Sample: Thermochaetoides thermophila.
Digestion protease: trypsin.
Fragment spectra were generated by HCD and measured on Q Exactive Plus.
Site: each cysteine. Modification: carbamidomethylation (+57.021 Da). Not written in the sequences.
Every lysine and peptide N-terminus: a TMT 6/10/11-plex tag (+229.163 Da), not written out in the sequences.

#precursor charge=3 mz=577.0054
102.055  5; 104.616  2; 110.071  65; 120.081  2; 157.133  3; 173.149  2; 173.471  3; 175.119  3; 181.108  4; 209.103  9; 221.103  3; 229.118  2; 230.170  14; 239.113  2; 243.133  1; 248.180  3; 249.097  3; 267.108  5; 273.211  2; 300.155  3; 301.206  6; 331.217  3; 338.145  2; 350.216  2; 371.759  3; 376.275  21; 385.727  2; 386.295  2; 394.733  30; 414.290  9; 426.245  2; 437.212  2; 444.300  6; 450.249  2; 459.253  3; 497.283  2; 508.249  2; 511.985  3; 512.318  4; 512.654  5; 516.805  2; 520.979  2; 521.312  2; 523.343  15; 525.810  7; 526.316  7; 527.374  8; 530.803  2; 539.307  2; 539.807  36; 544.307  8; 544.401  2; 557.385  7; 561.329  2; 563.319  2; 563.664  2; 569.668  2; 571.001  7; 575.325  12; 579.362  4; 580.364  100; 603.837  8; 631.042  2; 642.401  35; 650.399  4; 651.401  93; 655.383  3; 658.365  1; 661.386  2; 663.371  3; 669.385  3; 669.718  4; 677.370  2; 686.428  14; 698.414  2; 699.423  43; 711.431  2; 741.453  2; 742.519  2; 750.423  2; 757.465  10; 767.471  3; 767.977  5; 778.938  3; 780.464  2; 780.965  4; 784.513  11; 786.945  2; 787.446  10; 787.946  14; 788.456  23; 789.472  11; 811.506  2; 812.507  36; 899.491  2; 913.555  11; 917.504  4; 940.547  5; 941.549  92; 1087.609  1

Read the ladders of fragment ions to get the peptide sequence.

The precursor appears at m/z 577.0054 with charge 3+; its neutral mass is 1727.994 Da.

y fragments, read from the C-terminus, starting with one water and one proton (19.018):
y1 376.275: +357.257 = K(+229.16)
y2 523.343: +147.068 = F
y3 580.364: +57.021 = G
y4 651.401: +71.037 = A
y5 788.456: +137.055 = H
y6 917.504: +129.048 = E
y8 1087.609: +170.105 = a gap that could be A + V, or G + L/I
The last y ion falls 641.39 short of MH+, which corresponds to an unresolved gap

Starting from a proton (1.007), the b series reads from the N-terminus:
b1 301.206: +300.199 = A with the terminal +229.16
b2 414.290: +113.084 = L/I
b3 527.374: +113.084 = L/I
b4 642.401: +115.027 = D
b5 699.423: +57.022 = G
b6 812.507: +113.084 = L/I
b7 941.549: +129.042 = E

For the matched peptide, AILDGLEHAGFK, the calculated mass is 1727.998 Da. Caveat: nothing in these steps tells L from I.

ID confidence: 99%
Assigned peaks: 376.275 [y1]; 523.343 [y2]; 580.364 [y3]; 651.401 [y4]; 788.456 [y5]; 394.733 [y5^2+]; 917.504 [y6]; 459.253 [y6^2+]; 1087.609 [y8]; 544.307 [y8^2+]; 658.365 [y10^2+]; 301.206 [b1]; 414.290 [b2]; 527.374 [b3]; 642.401 [b4]; 699.423 [b5]; 812.507 [b6]; 941.549 [b7]; 539.807 [b8^2+]; 575.325 [b9^2+]; 603.837 [b10^2+]; 677.370 [b11^2+]; 899.491 [y6-18]; 450.249 [y6-18^2+]; 530.803 [b8-18^2+]; 273.211 [a1]; 386.295 [a2]; 784.513 [a6]; 913.555 [a7]; 571.001 [precursor-18^3+]; 181.108 [int. HA-28]; 209.103 [int. HA]; 229.118 [int. LD]; 239.113 [int. EH-28]; 243.133 [int. LE]; 249.097 [int. EH-18]; 267.108 [int. EH]; 300.155 [int. GLE]; 338.145 [int. EHA]; 437.212 [int. GLEH]; 102.055 [E immonium]; 110.071 [H immonium]; 120.081 [F immonium]; 230.170 [cleaved tag]